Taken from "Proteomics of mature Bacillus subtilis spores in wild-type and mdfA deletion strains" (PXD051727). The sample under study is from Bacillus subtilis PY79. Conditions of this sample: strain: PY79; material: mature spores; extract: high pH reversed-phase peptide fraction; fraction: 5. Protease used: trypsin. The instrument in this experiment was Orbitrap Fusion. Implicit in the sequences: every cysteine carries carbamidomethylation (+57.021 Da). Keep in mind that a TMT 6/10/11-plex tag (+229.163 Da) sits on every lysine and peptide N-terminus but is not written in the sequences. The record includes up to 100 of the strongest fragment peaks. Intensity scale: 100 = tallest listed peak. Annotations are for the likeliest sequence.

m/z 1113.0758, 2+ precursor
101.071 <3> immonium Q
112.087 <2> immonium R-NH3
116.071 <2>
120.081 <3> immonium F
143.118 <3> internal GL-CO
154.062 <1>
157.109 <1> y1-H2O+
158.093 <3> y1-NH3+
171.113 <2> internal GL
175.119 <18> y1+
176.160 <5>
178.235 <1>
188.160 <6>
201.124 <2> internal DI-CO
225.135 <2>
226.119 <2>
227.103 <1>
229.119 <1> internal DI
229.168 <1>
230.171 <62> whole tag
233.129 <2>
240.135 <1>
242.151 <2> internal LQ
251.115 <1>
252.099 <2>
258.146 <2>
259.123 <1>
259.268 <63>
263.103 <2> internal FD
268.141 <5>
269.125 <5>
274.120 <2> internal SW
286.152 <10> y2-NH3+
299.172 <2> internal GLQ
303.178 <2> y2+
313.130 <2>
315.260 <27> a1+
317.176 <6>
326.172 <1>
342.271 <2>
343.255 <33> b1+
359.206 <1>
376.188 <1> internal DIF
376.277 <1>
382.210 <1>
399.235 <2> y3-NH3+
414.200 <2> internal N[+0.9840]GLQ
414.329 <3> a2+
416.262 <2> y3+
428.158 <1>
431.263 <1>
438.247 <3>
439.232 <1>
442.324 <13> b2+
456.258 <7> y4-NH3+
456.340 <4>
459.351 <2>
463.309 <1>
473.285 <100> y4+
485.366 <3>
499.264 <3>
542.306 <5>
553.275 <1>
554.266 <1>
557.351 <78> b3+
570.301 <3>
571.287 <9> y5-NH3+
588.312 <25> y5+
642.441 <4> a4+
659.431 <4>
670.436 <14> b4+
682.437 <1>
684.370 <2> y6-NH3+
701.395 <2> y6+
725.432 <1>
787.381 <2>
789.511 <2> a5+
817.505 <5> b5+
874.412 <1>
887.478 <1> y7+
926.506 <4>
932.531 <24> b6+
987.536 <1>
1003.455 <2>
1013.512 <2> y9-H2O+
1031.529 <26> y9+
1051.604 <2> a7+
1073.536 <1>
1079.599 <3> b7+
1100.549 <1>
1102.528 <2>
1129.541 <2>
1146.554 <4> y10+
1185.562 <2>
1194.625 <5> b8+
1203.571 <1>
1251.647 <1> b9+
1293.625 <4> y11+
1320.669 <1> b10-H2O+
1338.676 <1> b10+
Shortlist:
1. IVDIFDFN[+0.9840]GSWIN[+0.9840]GLQR (99%)
Calculated mass: 2224.1367 Da; Precursor error: +0.1 ppm; Backbone bonds with an ion: 16 of 16; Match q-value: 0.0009; Source protein: Uncharacterized protein YqeH (yqeH, P54453); Protein positions: 75-91; Precursor neutral mass: 2224.137 Da; Stretches of unproven order: none